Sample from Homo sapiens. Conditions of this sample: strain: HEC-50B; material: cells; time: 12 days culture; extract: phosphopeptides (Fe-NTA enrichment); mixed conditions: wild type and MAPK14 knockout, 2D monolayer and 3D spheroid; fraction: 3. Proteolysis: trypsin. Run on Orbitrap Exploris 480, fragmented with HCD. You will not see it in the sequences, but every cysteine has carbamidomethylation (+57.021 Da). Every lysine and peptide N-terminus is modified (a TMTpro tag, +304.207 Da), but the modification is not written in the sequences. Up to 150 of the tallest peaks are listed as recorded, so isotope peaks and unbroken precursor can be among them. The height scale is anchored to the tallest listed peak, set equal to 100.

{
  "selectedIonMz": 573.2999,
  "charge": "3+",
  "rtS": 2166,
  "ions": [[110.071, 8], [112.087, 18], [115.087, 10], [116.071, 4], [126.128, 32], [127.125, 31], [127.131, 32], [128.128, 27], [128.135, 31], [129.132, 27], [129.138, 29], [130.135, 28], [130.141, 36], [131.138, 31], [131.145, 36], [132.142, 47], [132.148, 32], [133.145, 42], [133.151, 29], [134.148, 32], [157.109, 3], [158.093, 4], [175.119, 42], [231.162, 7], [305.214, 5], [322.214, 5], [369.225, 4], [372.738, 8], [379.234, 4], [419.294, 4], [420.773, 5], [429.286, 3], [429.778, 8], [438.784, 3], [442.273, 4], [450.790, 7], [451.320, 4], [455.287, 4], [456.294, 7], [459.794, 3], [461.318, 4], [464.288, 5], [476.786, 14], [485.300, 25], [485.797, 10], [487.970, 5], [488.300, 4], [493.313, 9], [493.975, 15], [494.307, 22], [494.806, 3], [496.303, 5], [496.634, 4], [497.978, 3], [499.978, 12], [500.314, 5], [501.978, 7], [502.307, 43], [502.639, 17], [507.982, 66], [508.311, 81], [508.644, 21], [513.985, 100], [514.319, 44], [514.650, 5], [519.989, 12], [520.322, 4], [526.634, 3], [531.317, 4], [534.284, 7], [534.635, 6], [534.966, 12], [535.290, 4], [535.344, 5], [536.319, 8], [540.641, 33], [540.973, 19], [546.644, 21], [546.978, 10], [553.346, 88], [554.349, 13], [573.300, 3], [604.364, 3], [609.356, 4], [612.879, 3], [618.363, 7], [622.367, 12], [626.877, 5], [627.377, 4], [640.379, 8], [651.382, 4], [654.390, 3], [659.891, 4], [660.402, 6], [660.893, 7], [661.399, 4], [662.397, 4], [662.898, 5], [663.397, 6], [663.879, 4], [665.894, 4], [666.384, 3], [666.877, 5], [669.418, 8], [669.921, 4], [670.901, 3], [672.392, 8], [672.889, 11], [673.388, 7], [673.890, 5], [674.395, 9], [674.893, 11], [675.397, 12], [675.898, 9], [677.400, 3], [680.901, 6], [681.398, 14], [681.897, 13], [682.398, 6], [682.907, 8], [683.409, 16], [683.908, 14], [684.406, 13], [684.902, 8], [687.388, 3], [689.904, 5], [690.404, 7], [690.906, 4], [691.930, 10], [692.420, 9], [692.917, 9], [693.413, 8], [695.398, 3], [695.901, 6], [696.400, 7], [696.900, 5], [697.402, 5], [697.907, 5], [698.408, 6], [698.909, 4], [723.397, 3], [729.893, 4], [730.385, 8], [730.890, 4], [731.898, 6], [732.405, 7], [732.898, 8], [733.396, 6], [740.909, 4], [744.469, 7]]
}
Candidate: RS(+79.97)LTRS(+79.97)PPAIR (confidence 0.75); RSLT(+79.97)RS(+79.97)PPAIR (confidence 0.20)
Protein match: Serine/arginine repetitive matrix protein 2 (SRRM2, Q9UQ35)
Residues: 2066-2076
Annotated peaks for the leading candidate:
553.346,y5
132.142,tag reporter
175.119,y1
133.145,tag reporter
130.141,tag reporter
131.145,tag reporter
540.641,precursor-H3PO4³⁺
134.148,tag reporter
127.131,tag reporter
126.128,tag reporter
132.148,tag reporter
127.125,tag reporter
131.138,tag reporter
128.135,tag reporter
133.151,tag reporter
129.138,tag reporter
130.135,tag reporter
129.132,tag reporter
128.128,tag reporter
540.973,precursor-H3PO4³⁺+i
112.087,immonium R-NH3
554.349,y5+i
622.367,y6-H3PO4
372.738,b4-H3PO4²⁺
536.319,y5-NH3
534.284,b6-H3PO4²⁺
456.294,y4
744.469,b4-H3PO4
450.790,b5-H3PO4²⁺
231.162,b1²⁺
322.214,b3-H3PO4²⁺
305.214,intact tag
461.318,b1
379.234,int. PPAI
158.093,y1-NH3
157.109,y1-H2O
573.300,precursor³⁺